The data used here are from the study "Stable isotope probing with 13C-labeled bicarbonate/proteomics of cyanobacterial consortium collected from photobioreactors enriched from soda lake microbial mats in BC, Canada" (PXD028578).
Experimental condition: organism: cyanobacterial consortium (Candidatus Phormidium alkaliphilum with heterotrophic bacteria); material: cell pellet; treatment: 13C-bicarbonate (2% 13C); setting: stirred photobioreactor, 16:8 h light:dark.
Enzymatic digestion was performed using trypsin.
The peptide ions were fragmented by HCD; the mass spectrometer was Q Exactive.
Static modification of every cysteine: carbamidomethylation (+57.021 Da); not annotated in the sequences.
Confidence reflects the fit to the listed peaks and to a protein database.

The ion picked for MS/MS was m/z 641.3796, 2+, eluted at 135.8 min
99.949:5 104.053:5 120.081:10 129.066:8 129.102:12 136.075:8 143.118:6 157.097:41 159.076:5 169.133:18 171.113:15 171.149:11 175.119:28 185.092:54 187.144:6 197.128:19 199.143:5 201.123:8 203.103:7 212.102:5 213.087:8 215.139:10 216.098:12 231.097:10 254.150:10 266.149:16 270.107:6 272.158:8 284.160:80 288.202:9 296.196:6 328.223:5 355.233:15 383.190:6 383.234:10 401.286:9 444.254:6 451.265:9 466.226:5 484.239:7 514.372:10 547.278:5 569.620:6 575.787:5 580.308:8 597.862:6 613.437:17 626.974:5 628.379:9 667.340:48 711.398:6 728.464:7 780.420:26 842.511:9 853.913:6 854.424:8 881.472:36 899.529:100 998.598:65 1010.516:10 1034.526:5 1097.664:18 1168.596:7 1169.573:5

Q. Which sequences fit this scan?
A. SPVVGNDVIILR - 99%

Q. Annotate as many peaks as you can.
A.
175.12 y1
288.20 y2
401.29 y3
514.37 y4
613.44 y5
728.46 y6
842.51 y7
899.53 y8
998.60 y9
1097.66 y10
597.86 y11++
185.09 b2
284.16 b3
881.47 b9
266.15 b3-H2O
157.10 a2
169.13 internal PV-CO
171.15 internal VV-CO
197.13 internal PV
199.14 internal VV
296.20 internal PVV

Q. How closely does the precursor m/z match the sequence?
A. That is an error of -0.5 ppm, since the calculated m/z is 641.3799.

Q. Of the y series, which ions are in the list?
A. y1, y2, y3, y4, y5, y6, y7, y8, y9, y10 and y11.

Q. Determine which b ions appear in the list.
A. b2, b3 and b9.

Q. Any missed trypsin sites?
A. It has none.